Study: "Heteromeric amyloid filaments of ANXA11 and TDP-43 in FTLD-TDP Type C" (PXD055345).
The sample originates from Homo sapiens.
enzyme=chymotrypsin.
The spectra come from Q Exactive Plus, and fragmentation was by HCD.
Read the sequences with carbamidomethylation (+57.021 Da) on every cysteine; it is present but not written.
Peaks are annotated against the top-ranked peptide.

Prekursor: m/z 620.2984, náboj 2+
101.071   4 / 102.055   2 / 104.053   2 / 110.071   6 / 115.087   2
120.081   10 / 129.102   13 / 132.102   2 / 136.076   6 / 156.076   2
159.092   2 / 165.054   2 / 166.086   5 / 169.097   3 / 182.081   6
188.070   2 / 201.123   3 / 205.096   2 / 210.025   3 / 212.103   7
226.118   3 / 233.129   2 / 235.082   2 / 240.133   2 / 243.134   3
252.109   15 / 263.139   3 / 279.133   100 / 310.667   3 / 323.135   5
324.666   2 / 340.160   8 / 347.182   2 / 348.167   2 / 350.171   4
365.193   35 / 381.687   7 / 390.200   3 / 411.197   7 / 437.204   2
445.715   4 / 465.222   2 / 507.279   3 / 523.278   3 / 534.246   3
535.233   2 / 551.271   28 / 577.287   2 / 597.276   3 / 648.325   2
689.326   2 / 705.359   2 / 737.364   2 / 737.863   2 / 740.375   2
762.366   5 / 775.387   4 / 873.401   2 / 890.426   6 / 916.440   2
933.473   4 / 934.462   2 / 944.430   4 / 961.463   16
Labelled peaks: {"279.133": "y2", "365.193": "b3", "551.271": "b4", "961.463": "b8", "252.109": "b2", "340.160": "int PNQ", "212.103": "int PN", "411.197": "int PNQA", "381.687": "b6^2", "136.076": "immonium Y", "890.426": "b7", "110.071": "immonium H", "182.081": "y1", "762.366": "b6", "944.430": "b8-NH3", "101.071": "immonium Q", "445.715": "b7^2", "350.171": "y3", "933.473": "a8", "534.246": "b4-NH3", "523.278": "a4", "169.097": "int AP", "159.092": "immonium W", "437.204": "b7-NH3^2", "648.325": "b5", "348.167": "b3-NH3", "689.326": "y6", "873.401": "b7-NH3", "324.666": "b5^2", "347.182": "b3-H2O", "235.082": "b2-NH3"}
Hits: {"NHLWPNQAPY": "confident"}
Mods: none
Chemical formula: C58H78N16O15
Precursor error: -0.8 ppm
Cleavages seen: 8 of 9
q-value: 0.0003
Residues the ladder does not order: N1-H2